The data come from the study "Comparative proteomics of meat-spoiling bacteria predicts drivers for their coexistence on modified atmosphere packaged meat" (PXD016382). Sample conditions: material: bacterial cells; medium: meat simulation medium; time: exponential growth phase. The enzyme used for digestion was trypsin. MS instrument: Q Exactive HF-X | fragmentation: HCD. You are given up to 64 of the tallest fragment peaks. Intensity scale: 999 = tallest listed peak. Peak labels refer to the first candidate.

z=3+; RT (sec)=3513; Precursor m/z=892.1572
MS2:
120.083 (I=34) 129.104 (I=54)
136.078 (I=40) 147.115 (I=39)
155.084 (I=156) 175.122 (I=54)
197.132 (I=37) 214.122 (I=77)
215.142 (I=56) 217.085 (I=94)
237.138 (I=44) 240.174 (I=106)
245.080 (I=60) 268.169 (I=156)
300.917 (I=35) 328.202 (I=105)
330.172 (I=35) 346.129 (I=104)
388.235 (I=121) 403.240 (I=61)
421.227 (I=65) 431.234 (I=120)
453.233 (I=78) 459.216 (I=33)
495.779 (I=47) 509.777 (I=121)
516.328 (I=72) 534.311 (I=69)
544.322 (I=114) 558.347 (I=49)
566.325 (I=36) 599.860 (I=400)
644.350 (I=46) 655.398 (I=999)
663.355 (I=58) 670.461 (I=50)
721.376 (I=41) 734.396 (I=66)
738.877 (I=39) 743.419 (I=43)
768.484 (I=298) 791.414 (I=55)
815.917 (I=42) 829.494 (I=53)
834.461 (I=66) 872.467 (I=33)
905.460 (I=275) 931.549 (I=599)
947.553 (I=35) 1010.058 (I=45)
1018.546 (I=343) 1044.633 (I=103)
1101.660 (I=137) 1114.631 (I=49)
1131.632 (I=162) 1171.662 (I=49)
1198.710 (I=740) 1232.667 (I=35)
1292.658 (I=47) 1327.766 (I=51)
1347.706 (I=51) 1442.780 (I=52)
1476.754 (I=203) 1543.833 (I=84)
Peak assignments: 175.12 y1 +R, 388.24 y4 +GGV, 558.35 y6 +GI, 655.40 y7 +P, 328.20 y7^2, 768.48 y8 +L, 931.55 y9 +Y, 1044.63 y10 +I, 1101.66 y11 +G, 1198.71 y12 +P, 599.86 y12^2, 1327.77 y13 +E, 1442.78 y14 +D, 1543.83 y15 +T, 421.23 b4, 534.31 b5 +I, 663.36 b6 +E, 734.40 b7 +A, 791.41 b8 +G, 905.46 b9 +N, 453.23 b9^2, 1018.55 b10 +I, 509.78 b10^2, 1131.63 b11 +I, 566.33 b11^2, 1347.71 b13 +TD, 1476.75 b14 +E, 738.88 b14^2, 815.92 b16^2 +PG, 872.47 b17^2 +I, 155.08 internal PG, 197.13 internal IT-H2O, 214.12 internal GGV, 215.14 internal IT, 217.09 internal TD, 237.14 internal HV, 245.08 internal DE, 268.17 internal PGI, 330.17 internal ITD, 346.13 internal TDE, 431.23 internal PGIY, 459.22 internal ITDE, 544.32 internal PGIYL, 136.08 imm(Y)
Assignment: SPHVIEAGNIITDEPGIYLPGIGGVR
Chance of being right: 0.99
Calculated mass: 2673.4126 Da; Error: +13.9 ppm; Share of listed intensity explained: 87%; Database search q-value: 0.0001